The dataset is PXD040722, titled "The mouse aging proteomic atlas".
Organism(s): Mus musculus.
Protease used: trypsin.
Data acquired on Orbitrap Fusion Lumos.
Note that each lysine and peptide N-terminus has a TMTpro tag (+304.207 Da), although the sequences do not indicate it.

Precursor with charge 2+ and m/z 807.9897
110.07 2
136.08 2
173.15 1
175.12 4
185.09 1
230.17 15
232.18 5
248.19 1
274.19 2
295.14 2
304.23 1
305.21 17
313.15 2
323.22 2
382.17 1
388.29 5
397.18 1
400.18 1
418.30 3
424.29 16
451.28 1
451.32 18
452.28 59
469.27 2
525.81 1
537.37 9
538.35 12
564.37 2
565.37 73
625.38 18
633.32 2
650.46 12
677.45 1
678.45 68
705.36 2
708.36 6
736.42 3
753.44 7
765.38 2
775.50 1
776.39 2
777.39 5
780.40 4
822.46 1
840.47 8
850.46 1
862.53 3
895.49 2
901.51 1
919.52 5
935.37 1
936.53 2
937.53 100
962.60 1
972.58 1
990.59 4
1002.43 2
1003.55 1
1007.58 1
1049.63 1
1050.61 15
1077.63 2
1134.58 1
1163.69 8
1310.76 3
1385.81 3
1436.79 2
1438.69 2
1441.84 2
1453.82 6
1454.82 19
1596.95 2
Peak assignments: 451.32 = y1 +K; 538.35 = y2 +S; 625.38 = y3 +S; 753.44 = y4 +Q; 840.47 = y5 +S; 937.53 = y6 +P; 469.27 = y6++; 1050.61 = y7 +L; 525.81 = y7++; 1163.69 = y8 +L; 452.28 = b1 +F; 565.37 = b2 +L; 678.45 = b3 +L; 775.50 = b4 +P; 862.53 = b5 +S; 990.59 = b6 +Q; 1077.63 = b7 +S; 736.42 = y4-NH3; 822.46 = y5-H2O; 919.52 = y6-H2O; 972.58 = b6-H2O; 424.29 = a1; 537.37 = a2; 650.46 = a3; 962.60 = a6; 1049.63 = a7; 185.09 = int PS; 295.14 = int PSQ-H2O; 313.15 = int PSQ; 400.18 = int PSQS; 305.21 = tag ion
Peptide: FLLPSQSSK
Confidence: very strong, 99%
Competing matches: n/a
Calculated mass: 1613.9638 Da; Precursor error: +0.7 ppm; Order taken from the database: none